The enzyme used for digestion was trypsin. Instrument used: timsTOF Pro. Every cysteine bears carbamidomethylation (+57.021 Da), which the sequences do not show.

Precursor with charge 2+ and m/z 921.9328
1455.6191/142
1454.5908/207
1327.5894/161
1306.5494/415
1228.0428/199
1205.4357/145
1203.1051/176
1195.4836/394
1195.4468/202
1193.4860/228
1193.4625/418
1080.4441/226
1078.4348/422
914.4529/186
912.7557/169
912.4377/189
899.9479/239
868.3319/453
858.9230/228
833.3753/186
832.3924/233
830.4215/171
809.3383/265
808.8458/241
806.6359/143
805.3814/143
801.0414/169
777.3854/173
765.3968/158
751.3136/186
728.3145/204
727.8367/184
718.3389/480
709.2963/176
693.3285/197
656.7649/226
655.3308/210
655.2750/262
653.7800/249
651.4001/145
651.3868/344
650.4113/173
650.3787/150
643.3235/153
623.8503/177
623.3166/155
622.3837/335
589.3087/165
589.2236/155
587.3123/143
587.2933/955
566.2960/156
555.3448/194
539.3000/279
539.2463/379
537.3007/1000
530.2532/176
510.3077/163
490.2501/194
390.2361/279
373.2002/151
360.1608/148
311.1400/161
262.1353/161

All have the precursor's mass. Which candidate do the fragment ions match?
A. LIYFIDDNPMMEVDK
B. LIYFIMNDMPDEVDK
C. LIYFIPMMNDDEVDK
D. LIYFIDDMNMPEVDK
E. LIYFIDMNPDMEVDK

The answer is D. Matches among the b and y ions: 10 for A, 10 for B, 9 for C, 13 for D and 11 for E.

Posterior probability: 99%
Peak assignments: 262.1353: y2 | 490.2501: y4 | 587.3123: y5 | 718.3389: y6 | 832.3924: y7 | 1078.4348: y9 | 1193.4860: y10 | 1306.5494: y11 | 653.7800: y11(2+) | 808.8458: y13(2+) | 390.2361: b3 | 537.3007: b4 | 650.3787: b5 | 765.3968: b6 | 539.2463: int. YFID